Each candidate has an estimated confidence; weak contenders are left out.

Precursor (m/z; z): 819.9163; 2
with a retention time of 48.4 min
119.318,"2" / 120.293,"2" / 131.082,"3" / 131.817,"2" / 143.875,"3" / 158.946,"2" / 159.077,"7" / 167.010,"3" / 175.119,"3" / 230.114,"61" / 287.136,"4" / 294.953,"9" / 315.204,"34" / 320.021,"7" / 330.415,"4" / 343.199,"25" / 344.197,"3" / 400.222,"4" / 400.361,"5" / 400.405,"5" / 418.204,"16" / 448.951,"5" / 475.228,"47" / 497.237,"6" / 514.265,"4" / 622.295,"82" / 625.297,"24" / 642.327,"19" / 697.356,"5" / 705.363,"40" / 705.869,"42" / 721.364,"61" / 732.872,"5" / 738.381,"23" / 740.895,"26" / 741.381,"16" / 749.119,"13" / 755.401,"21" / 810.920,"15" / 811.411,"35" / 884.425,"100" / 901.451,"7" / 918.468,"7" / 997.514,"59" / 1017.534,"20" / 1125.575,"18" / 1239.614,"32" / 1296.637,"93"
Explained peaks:
- 131.08: a2
- 159.08: b2
- 175.12: y1
- 230.11: b3
- 287.14: y2-NH3
- 315.20: a4
- 343.20: b4
- 400.22: b5
- 418.20: y4
- 475.23: y5
- 497.24: b6-NH3
- 514.27: b6
- 622.30: y6
- 625.30: b7-NH3
- 642.33: b7
- 705.36: y13^2+
- 705.87: y13^2+ M+1
- 721.36: y7
- 738.38: b8-NH3
- 740.90: y14^2+
- 755.40: b8
- 810.92: p-H2O^2+
- 811.41: p-NH3^2+
- 884.43: y8
- 901.45: b9-NH3
- 918.47: b9
- 997.51: y9
- 1017.53: b10
- 1125.58: y10
- 1239.61: y11
- 1296.64: y12
Proposed peptide: SAAIGNQLYVFGGGER [very strong]
Molecular formula: C72H111N21O23 | Precursor error: +1.1 ppm | From protein: Rab9 effector protein with kelch motifs (RABEPK, Q7Z6M1) | Protein positions: 145-160 | Protein's organism: Homo sapiens | Observed mass: 1637.818 Da

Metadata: Taxon: Homo sapiens. Fragmentation was done with HCD.